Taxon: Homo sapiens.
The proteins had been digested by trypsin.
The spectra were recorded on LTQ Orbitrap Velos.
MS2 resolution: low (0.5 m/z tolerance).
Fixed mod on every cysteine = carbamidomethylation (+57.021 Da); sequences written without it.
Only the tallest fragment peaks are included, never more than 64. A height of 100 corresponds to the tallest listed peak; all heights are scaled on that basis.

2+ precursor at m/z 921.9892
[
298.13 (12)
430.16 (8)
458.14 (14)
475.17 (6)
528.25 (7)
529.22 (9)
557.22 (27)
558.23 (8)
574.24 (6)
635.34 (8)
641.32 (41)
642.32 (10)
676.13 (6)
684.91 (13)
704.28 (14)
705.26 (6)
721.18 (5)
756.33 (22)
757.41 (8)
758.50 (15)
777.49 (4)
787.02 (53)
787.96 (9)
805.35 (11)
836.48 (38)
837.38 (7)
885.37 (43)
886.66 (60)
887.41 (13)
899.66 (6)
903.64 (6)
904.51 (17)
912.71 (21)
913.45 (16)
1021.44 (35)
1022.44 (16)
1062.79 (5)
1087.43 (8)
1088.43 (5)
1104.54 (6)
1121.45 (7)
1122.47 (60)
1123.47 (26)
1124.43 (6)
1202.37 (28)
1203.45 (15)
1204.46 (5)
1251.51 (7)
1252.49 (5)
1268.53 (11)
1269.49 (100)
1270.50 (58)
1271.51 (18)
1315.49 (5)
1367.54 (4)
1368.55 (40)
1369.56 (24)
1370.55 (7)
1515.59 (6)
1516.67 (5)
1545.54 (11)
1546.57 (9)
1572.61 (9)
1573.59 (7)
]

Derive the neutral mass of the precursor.
Subtract 1.00728 from the m/z and multiply the result by 2: 1841.964 Da.

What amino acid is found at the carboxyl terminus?
Arginine, written R.

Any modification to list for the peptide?
Yes, report a heavy SILAC label on K9 and a heavy SILAC label on R16.

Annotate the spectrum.
298.13: y2, 528.25: y4, 641.32: y5, 756.33: y6, 885.37: y7, 1021.44: y8, 1122.47: y9, 1269.49: y10, 635.34: y10++, 1368.55: y11, 684.91: y11++, 1515.59: y12, 758.50: y12++, 1572.61: y13, 787.02: y13++, 836.48: y14++, 475.17: b5, 574.24: b6, 721.18: b7, 1087.43: b10, 1202.37: b11, 1315.49: b12, 1545.54: b14, 1104.54: y9-H2O, 1251.51: y10-H2O, 458.14: b5-NH3, 557.22: b6-NH3, 704.28: b7-NH3, 805.35: b8-NH3, 912.71: precursor-H2O++, 558.23: b6-NH3 isotope, 642.32: y5 isotope, 705.26: b7-NH3 isotope, 757.41: y6 isotope, 1022.44: y8 isotope, 1088.43: b10 isotope, 1123.47: y9 isotope, 1203.45: b11 isotope, 1270.50: y10 isotope, 1369.56: y11 isotope, 1516.67: y12 isotope, 1546.57: b14 isotope, 1573.59: y13 isotope

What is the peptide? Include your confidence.
GNVGFVFTK[Label:13C(6)15N(2)]EDLTEIR[Label:13C(6)15N(4)] (prob. 99%)

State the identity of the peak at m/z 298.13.
The ion at m/z 298.13 is y2, corresponding to the last 2 residues (IR), charge 1+.